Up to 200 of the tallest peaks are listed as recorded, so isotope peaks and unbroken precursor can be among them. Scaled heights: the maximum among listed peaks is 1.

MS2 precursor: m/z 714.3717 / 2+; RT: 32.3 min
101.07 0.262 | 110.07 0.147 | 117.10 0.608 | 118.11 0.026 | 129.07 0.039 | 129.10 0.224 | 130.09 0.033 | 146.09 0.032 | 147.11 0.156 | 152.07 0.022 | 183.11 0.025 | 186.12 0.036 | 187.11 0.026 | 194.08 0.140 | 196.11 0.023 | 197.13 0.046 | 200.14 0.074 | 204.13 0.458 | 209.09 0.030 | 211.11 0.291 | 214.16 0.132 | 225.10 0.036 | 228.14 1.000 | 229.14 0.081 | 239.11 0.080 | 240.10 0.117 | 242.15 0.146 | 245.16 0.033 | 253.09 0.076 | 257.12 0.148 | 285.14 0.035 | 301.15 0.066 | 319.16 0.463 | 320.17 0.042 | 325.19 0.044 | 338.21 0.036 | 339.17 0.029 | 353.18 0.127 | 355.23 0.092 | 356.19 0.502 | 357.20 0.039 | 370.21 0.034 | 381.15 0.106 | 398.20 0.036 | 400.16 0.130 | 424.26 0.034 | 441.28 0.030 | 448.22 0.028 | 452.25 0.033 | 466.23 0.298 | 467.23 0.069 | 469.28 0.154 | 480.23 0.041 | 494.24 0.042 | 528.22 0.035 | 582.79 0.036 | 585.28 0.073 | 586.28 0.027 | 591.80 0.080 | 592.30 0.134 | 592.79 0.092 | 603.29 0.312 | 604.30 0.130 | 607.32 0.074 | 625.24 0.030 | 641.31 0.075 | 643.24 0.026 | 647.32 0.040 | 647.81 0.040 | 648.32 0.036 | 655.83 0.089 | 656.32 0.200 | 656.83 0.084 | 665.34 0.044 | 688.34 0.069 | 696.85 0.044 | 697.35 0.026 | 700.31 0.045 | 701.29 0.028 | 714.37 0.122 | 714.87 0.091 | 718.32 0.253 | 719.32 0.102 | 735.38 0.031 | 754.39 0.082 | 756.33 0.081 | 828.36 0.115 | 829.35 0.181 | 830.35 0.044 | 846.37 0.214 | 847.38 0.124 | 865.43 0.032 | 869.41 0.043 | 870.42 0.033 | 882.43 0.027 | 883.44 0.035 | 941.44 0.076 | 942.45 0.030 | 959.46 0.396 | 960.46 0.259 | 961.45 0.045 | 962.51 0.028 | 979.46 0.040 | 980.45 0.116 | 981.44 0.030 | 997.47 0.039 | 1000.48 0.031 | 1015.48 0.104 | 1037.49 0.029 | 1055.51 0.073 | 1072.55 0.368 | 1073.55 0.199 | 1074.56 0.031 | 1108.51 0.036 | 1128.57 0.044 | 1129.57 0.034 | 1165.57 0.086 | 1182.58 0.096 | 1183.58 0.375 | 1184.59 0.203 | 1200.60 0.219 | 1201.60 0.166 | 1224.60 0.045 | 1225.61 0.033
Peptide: VQQLLQDHFN[Deamidated]GK
ID confidence: 99%
Alternatives: none in contention
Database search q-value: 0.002
Protein: Heat shock cognate 70 kDa protein 2 (hspE-1, Q557E0)
Taxon: Dictyostelium discoideum
Precursor neutral mass: 1426.729 Da
What each peak is: 101.07 Imm-Q, 110.07 Imm-H, 129.10 y1-H2O, 130.09 y1-NH3, 147.11 y1, 186.12 y2-H2O, 187.11 y2-NH3, 200.14 a2, 204.13 y2, 211.11 b2-NH3, 214.16 int(QL-CO), 225.10 int(DH-CO), 228.14 b2, 229.14 b2 iso1, 242.15 int(QL), 253.09 int(DH), 257.12 int(QQ), 285.14 int(HF), 301.15 y3-H2O, 319.16 y3, 320.17 y3 iso1, 339.17 b3-NH3, 355.23 int(QLL), 356.19 b3, 357.20 b3 iso1, 370.21 int(QQL), 381.15 int(QDH), 400.16 int(DHF), 441.28 a4, 448.22 y4-H2O, 452.25 b4-NH3, 466.23 y4, 467.23 y4 iso1, 469.28 b4, 480.23 y8²⁺, 494.24 int(LQDH), 528.22 int(QDHF), 591.80 y10-H2O²⁺, 603.29 y5, 604.30 y5 iso1, 655.83 y11-H2O²⁺, 656.32 y11-NH3²⁺, 656.83 y11-NH3²⁺ iso1, 700.31 y6-H2O, 701.29 y6-NH3, 714.37 precursor²⁺, 714.87 precursor²⁺ iso1, 718.32 y6, 719.32 y6 iso1, 828.36 y7-H2O, 829.35 y7-NH3, 830.35 y7-NH3 iso1, 846.37 y7, 847.38 y7 iso1, 941.44 y8-H2O, 942.45 y8-H2O iso1, 959.46 y8, 960.46 y8 iso1, 962.51 b8, 1055.51 y9-NH3, 1072.55 y9, 1073.55 y9 iso1, 1074.56 y9 iso2, 1183.58 y10-NH3, 1184.59 y10-NH3 iso1, 1200.60 y10, 1224.60 b10, 1225.61 b10 iso1

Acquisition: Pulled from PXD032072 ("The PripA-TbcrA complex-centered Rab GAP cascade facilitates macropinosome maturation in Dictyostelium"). Species of origin: Dictyostelium discoideum. Digested with trypsin. Tandem mass spectra were obtained on Q Exactive by means of HCD fragmentation.